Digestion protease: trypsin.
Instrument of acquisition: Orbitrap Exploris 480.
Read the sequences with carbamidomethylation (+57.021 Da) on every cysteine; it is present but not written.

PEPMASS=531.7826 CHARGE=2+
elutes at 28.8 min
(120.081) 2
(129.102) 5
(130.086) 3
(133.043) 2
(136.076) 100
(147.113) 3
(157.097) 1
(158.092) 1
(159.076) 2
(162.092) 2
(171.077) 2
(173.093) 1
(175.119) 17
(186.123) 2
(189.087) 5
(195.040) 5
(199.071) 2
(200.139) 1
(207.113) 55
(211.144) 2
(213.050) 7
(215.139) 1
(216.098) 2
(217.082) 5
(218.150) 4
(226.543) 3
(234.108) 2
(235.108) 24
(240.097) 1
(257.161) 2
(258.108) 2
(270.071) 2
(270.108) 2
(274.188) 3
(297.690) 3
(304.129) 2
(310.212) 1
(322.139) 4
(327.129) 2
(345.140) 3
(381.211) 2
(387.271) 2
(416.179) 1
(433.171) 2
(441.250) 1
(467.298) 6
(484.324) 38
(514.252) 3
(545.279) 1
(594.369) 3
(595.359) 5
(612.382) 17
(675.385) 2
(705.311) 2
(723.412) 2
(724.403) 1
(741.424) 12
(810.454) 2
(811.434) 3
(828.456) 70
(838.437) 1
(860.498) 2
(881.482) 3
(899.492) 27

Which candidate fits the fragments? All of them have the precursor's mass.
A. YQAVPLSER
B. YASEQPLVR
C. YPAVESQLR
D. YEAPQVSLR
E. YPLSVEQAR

Pick B, YASEQPLVR. How many b and y ions match? 2 for A, 10 for B, 2 for C, 2 for D and 2 for E.

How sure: 99%
Fragment matches:
| m/z | ion |
|---|---|
| 136.08 | immonium Y |
| 158.09 | y1-NH3 |
| 159.08 | int. AS |
| 175.12 | y1 |
| 189.09 | int. SE-CO |
| 199.07 | int. SE-H2O |
| 207.11 | a2 |
| 211.14 | int. PL |
| 217.08 | int. SE |
| 235.11 | b2 |
| 240.10 | int. EQ-H2O |
| 257.16 | y2-NH3 |
| 258.11 | int. EQ |
| 274.19 | y2 |
| 304.13 | b3-H2O |
| 310.21 | int. PLV |
| 322.14 | b3 |
| 327.13 | int. SEQ-H2O |
| 345.14 | int. SEQ |
| 387.27 | y3 |
| 416.18 | int. ASEQ |
| 433.17 | b4-H2O |
| 467.30 | y4-NH3 |
| 484.32 | y4 |
| 595.36 | y5-NH3 |
| 612.38 | y5 |
| 723.41 | y6-H2O |
| 724.40 | y6-NH3 |
| 741.42 | y6 |
| 811.43 | y7-NH3 |
| 828.46 | y7 |
| 881.48 | y8-H2O |
| 899.49 | y8 |